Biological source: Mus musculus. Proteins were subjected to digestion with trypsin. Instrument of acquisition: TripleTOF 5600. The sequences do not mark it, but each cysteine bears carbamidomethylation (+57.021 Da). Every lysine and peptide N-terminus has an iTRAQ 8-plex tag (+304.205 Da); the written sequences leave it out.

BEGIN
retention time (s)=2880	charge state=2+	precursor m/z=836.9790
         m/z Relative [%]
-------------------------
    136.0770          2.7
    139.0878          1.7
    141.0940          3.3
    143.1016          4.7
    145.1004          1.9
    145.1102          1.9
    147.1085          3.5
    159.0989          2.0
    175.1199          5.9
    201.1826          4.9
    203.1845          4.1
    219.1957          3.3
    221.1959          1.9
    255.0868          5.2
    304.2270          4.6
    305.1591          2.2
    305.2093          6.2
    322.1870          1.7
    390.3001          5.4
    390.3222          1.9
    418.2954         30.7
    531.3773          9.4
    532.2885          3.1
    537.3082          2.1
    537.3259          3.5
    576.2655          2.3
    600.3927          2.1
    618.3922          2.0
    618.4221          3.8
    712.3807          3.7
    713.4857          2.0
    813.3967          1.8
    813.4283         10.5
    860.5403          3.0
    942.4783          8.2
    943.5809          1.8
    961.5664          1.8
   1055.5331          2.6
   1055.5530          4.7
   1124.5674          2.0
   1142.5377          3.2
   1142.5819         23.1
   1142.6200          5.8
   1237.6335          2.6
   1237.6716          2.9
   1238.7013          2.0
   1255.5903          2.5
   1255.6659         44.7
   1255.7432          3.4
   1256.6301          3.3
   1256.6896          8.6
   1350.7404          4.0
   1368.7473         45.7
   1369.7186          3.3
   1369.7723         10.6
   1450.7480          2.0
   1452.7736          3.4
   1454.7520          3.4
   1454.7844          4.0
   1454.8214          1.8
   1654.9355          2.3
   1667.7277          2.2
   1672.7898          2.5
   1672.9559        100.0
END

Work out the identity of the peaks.
136.08 immonium Y; 175.12 y1; 305.16 y2-NH3; 322.19 y2; 390.30 a1; 418.30 b1; 531.38 b2; 532.29 y4-NH3; 600.39 b3-H2O; 618.42 b3; 712.38 y5; 713.49 b4-H2O; 813.43 y6; 860.54 b5; 942.48 y7; 943.58 b6-H2O; 1055.55 y8; 1124.57 y9-H2O; 1142.58 y9; 1237.67 y10-H2O; 1238.70 b8; 1255.67 y10; 1672.96 prec

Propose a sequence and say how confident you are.
IISLETYNLFR
ID confidence: 99%
Also possible: none

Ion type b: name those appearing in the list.
b1, b2, b3, b5 and b8.

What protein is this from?
Plectin (Plec, Q9QXS1), residues 3801 to 3811.